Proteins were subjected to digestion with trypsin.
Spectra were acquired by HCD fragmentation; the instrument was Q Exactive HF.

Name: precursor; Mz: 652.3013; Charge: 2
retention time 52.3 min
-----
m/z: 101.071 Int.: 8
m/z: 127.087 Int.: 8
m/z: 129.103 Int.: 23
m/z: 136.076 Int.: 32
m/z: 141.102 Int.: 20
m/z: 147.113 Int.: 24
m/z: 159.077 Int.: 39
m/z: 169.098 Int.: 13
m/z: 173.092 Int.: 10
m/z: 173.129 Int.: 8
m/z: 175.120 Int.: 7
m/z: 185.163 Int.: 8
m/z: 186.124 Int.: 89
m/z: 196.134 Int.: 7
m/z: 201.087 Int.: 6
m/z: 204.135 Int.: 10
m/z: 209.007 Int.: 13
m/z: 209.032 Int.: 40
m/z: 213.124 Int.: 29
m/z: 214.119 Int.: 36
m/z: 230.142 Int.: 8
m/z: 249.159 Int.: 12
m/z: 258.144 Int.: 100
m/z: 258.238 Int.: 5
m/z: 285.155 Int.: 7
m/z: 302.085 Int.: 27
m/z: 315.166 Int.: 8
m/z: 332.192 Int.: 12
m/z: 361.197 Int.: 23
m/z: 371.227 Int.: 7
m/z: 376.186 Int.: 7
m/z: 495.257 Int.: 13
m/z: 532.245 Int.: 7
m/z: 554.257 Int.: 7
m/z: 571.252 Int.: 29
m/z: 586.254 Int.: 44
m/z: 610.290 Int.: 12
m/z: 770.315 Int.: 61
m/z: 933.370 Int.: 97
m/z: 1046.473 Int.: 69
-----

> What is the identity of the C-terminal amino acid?
Lysine, i.e. K.

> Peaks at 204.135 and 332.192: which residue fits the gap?
A gap of 128.057 fits glutamine (Q), residue mass 128.059.

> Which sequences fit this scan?
1) TGVLYC(cam)DYQGK - 99%

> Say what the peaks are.
147.11,y_1
204.14,y_2
332.19,y_3
495.26,y_4
610.29,y_5
770.32,y_6
933.37,y_7
1046.47,y_8
159.08,b_2
258.14,b_3
371.23,b_4
129.10,y_1-H2O
186.12,y_2-H2O
315.17,y_3-NH3
101.07,imm(Q)
136.08,imm(Y)

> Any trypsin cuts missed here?
Zero.

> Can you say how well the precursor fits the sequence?
The theoretical value, m/z 652.3030, yields a relative error of -2.6 ppm.

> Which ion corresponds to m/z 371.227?
That peak, m/z 371.227, is b_4: the first 4 residues (TGVL), charge 1+.

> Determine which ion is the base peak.
Ion b_3 is the peak at m/z 258.144: the first 3 residues (TGV), charge 1+.